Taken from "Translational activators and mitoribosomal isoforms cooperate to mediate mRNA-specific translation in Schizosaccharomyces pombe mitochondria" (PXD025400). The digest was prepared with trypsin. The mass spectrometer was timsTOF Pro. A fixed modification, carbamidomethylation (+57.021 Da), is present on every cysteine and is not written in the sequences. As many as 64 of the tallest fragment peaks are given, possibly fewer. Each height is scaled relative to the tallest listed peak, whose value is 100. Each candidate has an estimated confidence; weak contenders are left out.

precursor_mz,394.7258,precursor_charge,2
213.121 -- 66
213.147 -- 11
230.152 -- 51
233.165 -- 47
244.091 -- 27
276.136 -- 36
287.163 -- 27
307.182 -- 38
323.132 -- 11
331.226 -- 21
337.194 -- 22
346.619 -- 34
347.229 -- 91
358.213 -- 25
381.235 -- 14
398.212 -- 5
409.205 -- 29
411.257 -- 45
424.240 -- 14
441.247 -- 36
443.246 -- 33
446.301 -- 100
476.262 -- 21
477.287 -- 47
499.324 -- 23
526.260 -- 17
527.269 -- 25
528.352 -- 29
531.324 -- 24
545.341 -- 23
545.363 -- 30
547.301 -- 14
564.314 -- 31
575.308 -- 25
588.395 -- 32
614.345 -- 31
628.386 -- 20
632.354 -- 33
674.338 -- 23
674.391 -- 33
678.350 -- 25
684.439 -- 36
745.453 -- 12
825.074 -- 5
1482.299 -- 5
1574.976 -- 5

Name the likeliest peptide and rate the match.
1. DQVVSIK (good)

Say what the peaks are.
{"b2": 244.091, "y3": 347.229, "y4": 446.301, "y5": 545.363}